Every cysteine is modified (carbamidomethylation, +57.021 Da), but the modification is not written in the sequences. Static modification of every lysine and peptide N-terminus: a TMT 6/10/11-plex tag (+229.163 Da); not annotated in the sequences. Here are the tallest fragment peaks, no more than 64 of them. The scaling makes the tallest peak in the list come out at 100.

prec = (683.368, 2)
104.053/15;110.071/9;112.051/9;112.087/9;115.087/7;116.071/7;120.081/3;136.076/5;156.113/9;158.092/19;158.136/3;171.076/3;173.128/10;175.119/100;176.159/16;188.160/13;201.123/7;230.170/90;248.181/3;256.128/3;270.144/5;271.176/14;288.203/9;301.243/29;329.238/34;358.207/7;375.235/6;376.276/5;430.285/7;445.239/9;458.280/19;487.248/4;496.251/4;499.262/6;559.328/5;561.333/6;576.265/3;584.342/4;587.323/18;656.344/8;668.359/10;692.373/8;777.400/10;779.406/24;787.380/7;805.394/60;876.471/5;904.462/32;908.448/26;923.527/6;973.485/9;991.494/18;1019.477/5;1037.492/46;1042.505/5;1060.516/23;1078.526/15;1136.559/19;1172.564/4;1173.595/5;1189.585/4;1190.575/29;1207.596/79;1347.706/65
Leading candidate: VEESMVSSLR - very strong
Mods: only the fixed ones
Chemical formula: C54[13C]4H101N14[15N]O20S
Calculated mass: 1364.7173 Da
Intensity explained: 67%
Cleavages seen: 9 of 9
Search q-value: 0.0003
Source protein: Dynein heavy chain hydrolytic ATP-binding dynein motor region domain-containing protein (NEMVEDRAFT_v1g223384, A7T7I1)
Residues whose order the peaks leave open: none
Matched peaks: 104.053 -> imm M, 112.087 -> imm R-NH3, 158.092 -> y1-NH3, 173.128 -> internal-SL-CO, 175.119 -> y1, 201.123 -> internal-SL, 230.170 -> whole tag, 271.176 -> y2-NH3, 288.203 -> y2, 301.243 -> a1, 329.238 -> b1, 358.207 -> y3-NH3, 375.235 -> y3, 430.285 -> a2, 445.239 -> y4-NH3, 458.280 -> b2, 559.328 -> a3, 561.333 -> y5, 587.323 -> b3, 656.344 -> b4-H2O, 692.373 -> y6, 777.400 -> a5, 779.406 -> y7, 787.380 -> b5-H2O, 805.394 -> b5, 876.471 -> a6, 904.462 -> b6, 908.448 -> y8, 973.485 -> b7-H2O, 991.494 -> b7, 1019.477 -> y9-H2O, 1037.492 -> y9, 1060.516 -> b8-H2O, 1078.526 -> b8, 1173.595 -> b9-H2O

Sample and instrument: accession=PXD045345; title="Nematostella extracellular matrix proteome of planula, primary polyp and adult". The sample is from Nematostella vectensis. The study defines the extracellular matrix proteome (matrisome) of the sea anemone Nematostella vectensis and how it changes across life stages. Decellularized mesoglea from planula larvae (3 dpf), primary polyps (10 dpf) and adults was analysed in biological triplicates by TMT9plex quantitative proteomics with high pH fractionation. Sample details: material: decellularized mesoglea (extracellular matrix). Proteolysis was carried out with trypsin. MS used: Q Exactive.